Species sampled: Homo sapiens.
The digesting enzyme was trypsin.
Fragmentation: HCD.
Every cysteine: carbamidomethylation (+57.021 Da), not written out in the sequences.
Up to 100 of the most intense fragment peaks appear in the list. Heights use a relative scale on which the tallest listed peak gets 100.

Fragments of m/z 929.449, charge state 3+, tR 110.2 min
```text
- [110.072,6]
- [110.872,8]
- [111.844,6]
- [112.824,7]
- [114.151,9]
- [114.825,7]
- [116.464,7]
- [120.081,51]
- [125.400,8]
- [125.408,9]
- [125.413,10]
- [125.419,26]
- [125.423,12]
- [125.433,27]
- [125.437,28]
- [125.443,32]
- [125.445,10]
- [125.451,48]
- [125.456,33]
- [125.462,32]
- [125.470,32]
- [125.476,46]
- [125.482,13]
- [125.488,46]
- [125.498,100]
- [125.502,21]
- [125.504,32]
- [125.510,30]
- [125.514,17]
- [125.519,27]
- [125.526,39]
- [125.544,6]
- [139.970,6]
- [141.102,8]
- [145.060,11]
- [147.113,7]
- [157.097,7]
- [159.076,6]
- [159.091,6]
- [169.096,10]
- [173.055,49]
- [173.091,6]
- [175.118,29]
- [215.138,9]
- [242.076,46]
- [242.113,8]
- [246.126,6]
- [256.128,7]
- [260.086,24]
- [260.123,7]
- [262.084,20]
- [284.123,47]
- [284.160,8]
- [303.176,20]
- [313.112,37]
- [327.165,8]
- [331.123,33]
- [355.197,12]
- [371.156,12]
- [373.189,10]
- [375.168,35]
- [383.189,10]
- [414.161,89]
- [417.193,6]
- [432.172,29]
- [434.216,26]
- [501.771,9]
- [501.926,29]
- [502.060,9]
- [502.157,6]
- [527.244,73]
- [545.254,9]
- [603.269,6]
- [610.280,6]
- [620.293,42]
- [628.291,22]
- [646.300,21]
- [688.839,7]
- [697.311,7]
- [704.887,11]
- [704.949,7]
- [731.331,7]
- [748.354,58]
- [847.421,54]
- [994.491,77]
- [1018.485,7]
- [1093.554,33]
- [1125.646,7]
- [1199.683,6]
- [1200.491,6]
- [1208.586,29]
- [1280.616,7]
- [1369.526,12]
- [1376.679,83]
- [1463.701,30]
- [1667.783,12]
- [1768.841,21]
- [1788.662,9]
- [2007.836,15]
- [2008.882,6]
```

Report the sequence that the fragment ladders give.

Precursor m/z 929.449 at 3+ works out to 2785.325 Da neutral mass.

Start at 19.018 (water plus a proton) and follow the y series from the C-terminus:
y1 175.118: +156.100 = R
y2 303.176: +128.058 = Q
y3 434.216: +131.040 = M
y4 620.293: +186.077 = W
y5 748.354: +128.061 = Q
y6 847.421: +99.067 = V
y7 994.491: +147.070 = F
y8 1093.554: +99.063 = V
y9 1208.586: +115.032 = D
y11 1376.679: +168.093 = a gap consistent with A + P
y12 1463.701: +87.022 = S
y14 1667.783: +204.082 = a gap consistent with F + G
y15 1768.841: +101.058 = T
Taking the last y ion from MH+ leaves 1017.49 = residues left unassigned

b series, reading in from the N-terminus, initial value a proton (1.007):
b ion 173.055: +172.048 = a gap consistent with D + G
b ion 260.086: +87.031 = S
b ion 331.123: +71.037 = A
b ion 432.172: +101.049 = T
b ion 545.254: +113.082 = L/I
b ion 646.300: +101.046 = T
b ion 1018.485: +372.185 = residues left unassigned

These singly charged ions give only part of the sequence: [172.048]SATLT[372.185]T[204.082]S[168.093]DVFVQWMQR. Read L as L or I.

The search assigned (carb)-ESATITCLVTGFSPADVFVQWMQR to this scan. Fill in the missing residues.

(carb)-E weighs 172.048, for the gap of 172.048.
C(cam)LV weighs 372.183, for the gap of 372.185.
GF weighs 204.090, for the gap of 204.082.
PA weighs 168.090, for the gap of 168.093.
Whole peptide: calculated 2785.320 Da, measured 2785.325.

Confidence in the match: 0.99
Labelled peaks:
  120.081 Imm-F
  141.102 internal PA-28
  145.060 a1
  159.076 internal SA
  159.091 Imm-W
  169.096 internal PA
  173.055 b1
  173.091 internal AT
  175.118 y1
  215.138 internal TI
  242.076 b2-18
  242.113 internal SAT-18
  256.128 internal SPA
  260.086 b2
  260.123 internal SAT
  262.084 internal TC
  284.123 internal PAD
  303.176 y2
  313.112 b3-18
  331.123 b3
  371.156 internal SPAD
  373.189 internal CLV
  375.168 internal ITC
  383.189 internal PADV
  414.161 b4-18
  417.193 y3-17
  432.172 b4
  434.216 y3
  527.244 b5-18
  545.254 b5
  603.269 y4-17
  620.293 y4
  628.291 b6-18
  646.300 b6
  688.839 y11^2+
  731.331 y5-17
  748.354 y5
  847.421 y6
  994.491 y7
  1018.485 b9
  1093.554 y8
  1208.586 y9
  1376.679 y11
  1463.701 y12
  1667.783 y14
  1768.841 y15